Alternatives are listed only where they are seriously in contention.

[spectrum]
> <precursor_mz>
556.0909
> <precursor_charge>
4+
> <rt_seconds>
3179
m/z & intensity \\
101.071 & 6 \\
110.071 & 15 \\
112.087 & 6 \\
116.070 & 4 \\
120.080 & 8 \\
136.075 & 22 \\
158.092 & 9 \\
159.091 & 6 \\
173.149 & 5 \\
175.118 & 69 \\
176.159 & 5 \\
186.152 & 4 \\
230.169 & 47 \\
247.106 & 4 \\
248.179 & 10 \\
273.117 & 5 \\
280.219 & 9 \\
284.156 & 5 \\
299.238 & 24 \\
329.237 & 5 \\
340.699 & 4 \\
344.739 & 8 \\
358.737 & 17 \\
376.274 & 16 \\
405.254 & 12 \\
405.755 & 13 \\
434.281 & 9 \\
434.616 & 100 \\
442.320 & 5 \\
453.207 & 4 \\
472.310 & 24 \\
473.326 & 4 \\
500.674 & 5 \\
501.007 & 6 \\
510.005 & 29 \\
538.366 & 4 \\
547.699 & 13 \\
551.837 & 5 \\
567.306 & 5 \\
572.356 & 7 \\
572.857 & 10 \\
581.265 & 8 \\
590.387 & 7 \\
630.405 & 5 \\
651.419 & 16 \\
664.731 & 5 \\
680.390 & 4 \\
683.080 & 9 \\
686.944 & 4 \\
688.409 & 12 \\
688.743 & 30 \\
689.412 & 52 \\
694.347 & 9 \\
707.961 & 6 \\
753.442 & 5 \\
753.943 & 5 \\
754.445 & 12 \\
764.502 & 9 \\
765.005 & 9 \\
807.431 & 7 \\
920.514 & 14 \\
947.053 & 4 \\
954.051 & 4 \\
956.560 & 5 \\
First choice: (+229.16)-K(+229.16)EIK(+229.16)DILIQYDR (very high, 99%)
PTMs: a TMT 6/10/11-plex tag on the N-terminus, a TMT 6/10/11-plex tag on K1 and a TMT 6/10/11-plex tag on K4 | Chemical formula: C93[13C]12H176N21[15N]3O27 | Monoisotopic mass: 2220.3450 Da | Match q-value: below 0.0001 | Protein match: Small ribosomal subunit protein uS9 (Rps16, P14131) | Location: 106-117 | Stretches of unproven order: K1-E2, I3-D5, Y10-D11
Identified fragments:
- y1, 175.12
- y3, 453.21
- y4, 581.27
- y5, 694.35
- y6, 807.43
- y7, 920.51
- y10^2+, 753.44
- b2^2+, 358.74
- b5^2+, 651.42
- b5^3+, 434.62
- b6^2+, 707.96
- b6^3+, 472.31
- b7^2+, 764.50
- b7^3+, 510.01
- b8^3+, 547.70
- b9^3+, 590.39
- b11^3+, 683.08
- y1-NH3, 158.09
- y2-NH3, 273.12
- prec-NH3^4+, 551.84
- imm Q, 101.07
- imm R-NH3, 112.09
- imm Y, 136.08
- tag ion, 230.17
- y10^2+ iso1, 753.94
- b7^2+ iso1, 765.01

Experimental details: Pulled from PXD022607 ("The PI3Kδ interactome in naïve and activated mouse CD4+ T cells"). Organism of origin: Mus musculus. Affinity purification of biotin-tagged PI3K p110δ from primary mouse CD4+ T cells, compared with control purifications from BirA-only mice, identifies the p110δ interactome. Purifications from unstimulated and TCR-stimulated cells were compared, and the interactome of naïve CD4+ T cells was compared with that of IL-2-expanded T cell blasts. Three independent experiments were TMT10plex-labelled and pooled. The sample: material: CD4+ T cell blasts; extract: streptavidin affinity purification; mixed: p110δ-AviTag vs control pull-down, unstimulated vs TCR-stimulated. The protein sample was treated with trypsin for digestion. The instrument was Q Exactive Plus, and the fragmentation method was HCD.